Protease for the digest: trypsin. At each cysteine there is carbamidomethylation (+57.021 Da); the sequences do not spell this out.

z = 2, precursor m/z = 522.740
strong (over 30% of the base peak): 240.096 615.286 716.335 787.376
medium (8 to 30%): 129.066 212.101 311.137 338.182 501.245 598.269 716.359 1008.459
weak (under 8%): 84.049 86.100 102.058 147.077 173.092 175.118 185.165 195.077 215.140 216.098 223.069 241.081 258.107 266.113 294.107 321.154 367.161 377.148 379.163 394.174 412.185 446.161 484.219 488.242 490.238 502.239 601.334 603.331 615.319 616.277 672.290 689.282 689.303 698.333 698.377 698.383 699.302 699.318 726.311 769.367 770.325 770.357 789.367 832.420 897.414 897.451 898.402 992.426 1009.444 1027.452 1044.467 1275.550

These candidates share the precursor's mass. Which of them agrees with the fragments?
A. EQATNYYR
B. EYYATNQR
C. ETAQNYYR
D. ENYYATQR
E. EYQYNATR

Result: A, EQATNYYR.

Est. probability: 99%
Peak annotations: 787.376 -> y6, 716.335 -> y5, 615.286 -> y4, 240.096 -> b2-H2O, 501.245 -> y3, 338.182 -> y2, 311.137 -> b3-H2O, 598.269 -> y4-NH3, 175.118 -> y1, 258.107 -> b2, 769.367 -> y6-H2O, 412.185 -> b4-H2O, 321.154 -> y2-NH3, 897.414 -> y7-H2O, 484.219 -> y3-NH3, 216.098 -> TN internal, 241.081 -> b2-NH3, 1044.467 -> parent, 699.302 -> y5-NH3, 379.163 -> TNY internal, 689.282 -> b6-H2O, 698.333 -> y5-H2O, 898.402 -> y7-NH3, 173.092 -> AT internal